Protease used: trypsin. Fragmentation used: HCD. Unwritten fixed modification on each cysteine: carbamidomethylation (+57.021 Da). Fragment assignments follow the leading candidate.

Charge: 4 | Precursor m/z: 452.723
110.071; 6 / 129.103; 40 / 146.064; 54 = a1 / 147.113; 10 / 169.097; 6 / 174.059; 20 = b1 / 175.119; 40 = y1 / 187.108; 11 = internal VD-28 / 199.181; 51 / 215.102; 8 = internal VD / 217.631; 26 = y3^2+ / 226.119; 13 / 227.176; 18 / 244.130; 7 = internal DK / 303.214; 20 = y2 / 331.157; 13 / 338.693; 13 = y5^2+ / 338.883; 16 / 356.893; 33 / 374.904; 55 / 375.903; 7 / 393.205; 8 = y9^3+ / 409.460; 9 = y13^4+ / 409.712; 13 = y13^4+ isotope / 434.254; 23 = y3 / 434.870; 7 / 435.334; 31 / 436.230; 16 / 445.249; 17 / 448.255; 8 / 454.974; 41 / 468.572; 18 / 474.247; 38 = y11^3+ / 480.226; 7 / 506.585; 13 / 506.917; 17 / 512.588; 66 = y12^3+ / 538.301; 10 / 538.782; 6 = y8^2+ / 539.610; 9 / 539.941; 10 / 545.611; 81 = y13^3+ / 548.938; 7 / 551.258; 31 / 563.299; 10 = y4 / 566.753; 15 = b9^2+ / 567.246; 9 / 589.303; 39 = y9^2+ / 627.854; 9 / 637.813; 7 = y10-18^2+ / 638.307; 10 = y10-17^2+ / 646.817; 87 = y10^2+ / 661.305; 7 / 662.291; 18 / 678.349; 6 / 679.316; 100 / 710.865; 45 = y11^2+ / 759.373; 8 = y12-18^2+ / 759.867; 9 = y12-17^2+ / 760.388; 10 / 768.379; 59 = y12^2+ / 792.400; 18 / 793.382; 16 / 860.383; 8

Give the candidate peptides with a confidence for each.
[+42.0106]-MVDKDTERDIEMKR
Estimated confidence: high, 99%